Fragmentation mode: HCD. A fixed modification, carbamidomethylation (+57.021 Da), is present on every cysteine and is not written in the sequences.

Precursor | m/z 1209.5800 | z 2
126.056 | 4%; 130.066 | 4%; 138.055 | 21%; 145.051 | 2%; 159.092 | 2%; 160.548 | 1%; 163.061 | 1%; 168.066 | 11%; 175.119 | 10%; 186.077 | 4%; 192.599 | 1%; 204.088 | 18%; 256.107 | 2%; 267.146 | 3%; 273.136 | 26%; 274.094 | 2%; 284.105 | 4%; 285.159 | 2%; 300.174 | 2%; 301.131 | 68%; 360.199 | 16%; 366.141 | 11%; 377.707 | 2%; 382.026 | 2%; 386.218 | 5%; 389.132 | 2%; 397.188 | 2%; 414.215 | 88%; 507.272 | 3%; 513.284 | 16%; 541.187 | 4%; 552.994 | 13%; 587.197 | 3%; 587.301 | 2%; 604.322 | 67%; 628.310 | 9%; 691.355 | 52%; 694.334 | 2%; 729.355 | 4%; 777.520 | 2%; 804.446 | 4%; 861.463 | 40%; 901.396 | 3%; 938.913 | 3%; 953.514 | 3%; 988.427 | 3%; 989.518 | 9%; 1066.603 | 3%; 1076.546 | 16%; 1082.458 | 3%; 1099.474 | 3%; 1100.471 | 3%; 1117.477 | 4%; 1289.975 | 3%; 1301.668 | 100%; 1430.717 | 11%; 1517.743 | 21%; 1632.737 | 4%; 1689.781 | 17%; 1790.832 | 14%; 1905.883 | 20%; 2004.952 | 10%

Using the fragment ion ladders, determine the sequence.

Precursor (2+) at m/z 1209.5800: neutral mass 2417.145 Da.

y ions in order from the C-terminus, measured from water plus a proton (19.018):
y1 175.119: +156.101 = R
y3 360.199: +185.080 = tentatively A + N, or G + Q, order unknown
y4 507.272: +147.073 = F
y5 604.322: +97.050 = P
y6 691.355: +87.033 = S
y7 804.446: +113.091 = L/I
y8 861.463: +57.017 = G
y9 989.518: +128.055 = Q
y10 1076.546: +87.028 = S
y12 1301.668: +225.122 = tentatively P + Q, order unknown
y13 1430.717: +129.049 = E
y14 1517.743: +87.026 = S
y16 1689.781: +172.038 = tentatively D + G, order unknown
y17 1790.832: +101.051 = T
Beyond the last y ion, up to the whole peptide (MH+): 627.32 = residues not identified by this step

b ions, from the N-terminus, starting at a proton (1.007):
b2 301.131: +300.124 = tentatively H + Y, or N + W, order unknown
b3 414.215: +113.084 = L/I
b4 513.284: +99.069 = V
b5 628.310: +115.026 = D
b6 729.355: +101.045 = T
b8 901.396: +172.041 = tentatively D + G, order unknown
b9 988.427: +87.031 = S
b10 1117.477: +129.050 = E

That gives [300.124 Da]LVDT[172.041 Da]SE[225.122 Da]SQGLSPF[185.080 Da]R; these steps do not settle the rest. Read L as L or I.

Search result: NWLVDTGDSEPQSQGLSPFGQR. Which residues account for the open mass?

The gap of 300.124 is NW, calculated 300.122.
The gap of 172.041 is GD, calculated 172.048.
The gap of 225.122 is PQ, calculated 225.111.
The gap of 185.080 is GQ, calculated 185.080.
Whole peptide: calculated 2417.125 Da, measured 2417.145.

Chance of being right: 0.99
Ion assignments: 175.12 = y1, 360.20 = y3, 507.27 = y4, 604.32 = y5, 691.36 = y6, 804.45 = y7, 861.46 = y8, 989.52 = y9, 1076.55 = y10, 1301.67 = y12, 1430.72 = y13, 1517.74 = y14, 1632.74 = y15, 1689.78 = y16, 1790.83 = y17, 1905.88 = y18, 2004.95 = y19, 301.13 = b2, 414.22 = b3, 513.28 = b4, 628.31 = b5, 729.36 = b6, 901.40 = b8, 988.43 = b9, 1117.48 = b10, 587.30 = y5-NH3, 284.11 = b2-NH3, 397.19 = b3-NH3, 1099.47 = b10-H2O, 1100.47 = b10-NH3, 273.14 = a2, 386.22 = a3, 300.17 = int WL, 389.13 = int DTGD, 159.09 = immonium W